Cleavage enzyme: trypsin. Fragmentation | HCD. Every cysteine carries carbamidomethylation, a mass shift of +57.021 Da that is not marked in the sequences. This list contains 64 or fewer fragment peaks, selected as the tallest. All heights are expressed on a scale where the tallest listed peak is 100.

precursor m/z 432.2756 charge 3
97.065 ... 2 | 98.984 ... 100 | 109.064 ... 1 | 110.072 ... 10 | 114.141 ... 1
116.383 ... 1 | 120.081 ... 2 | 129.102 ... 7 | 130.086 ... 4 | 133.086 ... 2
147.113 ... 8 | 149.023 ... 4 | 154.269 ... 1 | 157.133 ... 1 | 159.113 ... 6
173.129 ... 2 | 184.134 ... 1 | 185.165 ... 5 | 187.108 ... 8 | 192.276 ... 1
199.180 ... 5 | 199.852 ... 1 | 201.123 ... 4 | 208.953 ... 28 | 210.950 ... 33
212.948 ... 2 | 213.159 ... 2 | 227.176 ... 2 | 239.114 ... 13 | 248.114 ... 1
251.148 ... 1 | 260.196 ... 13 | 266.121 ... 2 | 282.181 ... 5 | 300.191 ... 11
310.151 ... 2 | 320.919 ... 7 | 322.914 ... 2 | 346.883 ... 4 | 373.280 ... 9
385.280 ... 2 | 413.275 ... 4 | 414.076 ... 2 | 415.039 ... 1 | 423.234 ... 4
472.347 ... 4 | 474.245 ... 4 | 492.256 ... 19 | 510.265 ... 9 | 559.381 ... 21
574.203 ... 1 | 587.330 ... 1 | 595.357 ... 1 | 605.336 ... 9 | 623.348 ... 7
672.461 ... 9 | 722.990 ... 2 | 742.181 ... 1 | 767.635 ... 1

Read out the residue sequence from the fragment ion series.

Neutral mass 1293.805 Da (precursor m/z 432.2756, 3+).

y series read C-terminus first; origin at water plus a proton (19.018):
y1 147.113: +128.095 = K
y2 260.196: +113.083 = L/I
y3 373.280: +113.084 = L/I
y4 472.347: +99.067 = V
y5 559.381: +87.034 = S
y6 672.461: +113.080 = L/I
Intact peptide (MH+) less the final y ion: 622.35 = an unread stretch

b series | from N-terminus | start H+ (1.007):
b2 239.114: +238.107 = a gap that could be H + T
b3 310.151: +71.037 = A
b4 423.234: +113.083 = L/I
b5 510.265: +87.031 = S
b6 623.348: +113.083 = L/I

These singly charged ions give only part of the sequence: {238.107}ALSLLSVLLK. L = Leu or Ile.

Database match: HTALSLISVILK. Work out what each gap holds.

- HT: calculated 238.107, observed 238.107
Peptide mass: 1293.802 Da (calculated).

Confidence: secure, 99%
Peak assignments: 110.07 = H immonium, 129.10 = y1-H2O+, 130.09 = y1-NH3+, 147.11 = y1+, 239.11 = b2+, 260.20 = y2+, 282.18 = internal ISV-H2O, 300.19 = internal ISV, 310.15 = b3+, 373.28 = y3+, 413.28 = internal LISV, 423.23 = b4+, 472.35 = y4+, 492.26 = b5-H2O+, 510.27 = b5+, 559.38 = y5+, 595.36 = a6+, 605.34 = b6-H2O+, 623.35 = b6+, 672.46 = y6+